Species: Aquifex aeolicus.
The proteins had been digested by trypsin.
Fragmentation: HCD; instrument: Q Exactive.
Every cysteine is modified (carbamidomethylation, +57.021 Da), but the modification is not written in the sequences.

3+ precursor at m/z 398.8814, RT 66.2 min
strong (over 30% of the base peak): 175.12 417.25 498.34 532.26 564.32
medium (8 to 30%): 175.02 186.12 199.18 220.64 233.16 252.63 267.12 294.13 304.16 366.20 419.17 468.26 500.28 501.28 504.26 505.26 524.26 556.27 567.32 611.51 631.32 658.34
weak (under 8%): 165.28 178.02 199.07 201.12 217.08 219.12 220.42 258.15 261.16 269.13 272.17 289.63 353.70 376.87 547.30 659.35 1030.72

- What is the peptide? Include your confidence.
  {"M[Oxidation]RDIVFIER": "secure"}

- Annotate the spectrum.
  - y1, 175.12
- y2, 304.16
- y3, 417.25
- y4, 564.32
- b3, 419.17
- b4, 532.26
- b5, 631.32
- b4-CH4SO, 468.26
- b5-CH4SO, 567.32
- a4, 504.26
- internal FI-CO, 233.16
- internal FI, 261.16

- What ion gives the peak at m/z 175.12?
  m/z 175.12: y1, the last residue (R), charge 1+.